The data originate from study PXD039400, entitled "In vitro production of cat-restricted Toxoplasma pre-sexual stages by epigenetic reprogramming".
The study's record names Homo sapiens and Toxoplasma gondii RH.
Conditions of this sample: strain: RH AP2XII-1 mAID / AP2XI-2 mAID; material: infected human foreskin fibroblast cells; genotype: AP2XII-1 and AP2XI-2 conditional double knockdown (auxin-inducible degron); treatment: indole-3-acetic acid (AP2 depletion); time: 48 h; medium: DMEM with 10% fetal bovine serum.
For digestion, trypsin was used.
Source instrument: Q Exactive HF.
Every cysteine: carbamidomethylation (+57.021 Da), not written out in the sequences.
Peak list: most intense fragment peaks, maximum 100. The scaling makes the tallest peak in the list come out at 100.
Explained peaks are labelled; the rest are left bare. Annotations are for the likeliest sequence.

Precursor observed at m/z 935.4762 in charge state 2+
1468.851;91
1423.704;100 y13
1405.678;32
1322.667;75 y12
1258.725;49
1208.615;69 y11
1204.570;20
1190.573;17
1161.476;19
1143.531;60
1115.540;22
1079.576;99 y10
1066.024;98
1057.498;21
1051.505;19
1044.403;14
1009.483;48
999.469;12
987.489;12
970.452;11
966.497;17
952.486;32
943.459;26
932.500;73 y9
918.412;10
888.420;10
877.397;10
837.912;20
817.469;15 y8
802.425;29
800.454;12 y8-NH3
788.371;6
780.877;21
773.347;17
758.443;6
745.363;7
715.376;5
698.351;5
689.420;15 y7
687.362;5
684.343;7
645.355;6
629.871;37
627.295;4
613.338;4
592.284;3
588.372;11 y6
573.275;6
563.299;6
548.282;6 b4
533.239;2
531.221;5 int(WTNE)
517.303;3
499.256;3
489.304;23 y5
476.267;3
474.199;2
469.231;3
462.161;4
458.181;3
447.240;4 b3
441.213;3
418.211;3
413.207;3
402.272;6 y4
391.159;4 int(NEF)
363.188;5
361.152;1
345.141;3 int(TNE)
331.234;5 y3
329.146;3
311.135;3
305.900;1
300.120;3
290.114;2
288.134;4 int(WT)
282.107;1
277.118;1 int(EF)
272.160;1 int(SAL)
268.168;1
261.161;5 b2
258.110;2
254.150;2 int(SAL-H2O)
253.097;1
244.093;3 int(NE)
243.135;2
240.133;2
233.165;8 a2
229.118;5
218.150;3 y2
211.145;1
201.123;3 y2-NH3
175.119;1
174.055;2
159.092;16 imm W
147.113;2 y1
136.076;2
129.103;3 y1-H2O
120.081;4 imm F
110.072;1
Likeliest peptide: FLWTNEFDQTVSALAK
Chance of being right: 99%
Alternative assignments: nothing close
Calculated mass: 1868.9309 Da; Mass error: +3.7 ppm; Intensity explained: 39%; Bonds covered: 14 of 15; Protein match: Inner membrane complex protein IMC2A (BN1205_068950, B9Q8E3); Protein's organism: Toxoplasma gondii; Measured neutral mass: 1868.938 Da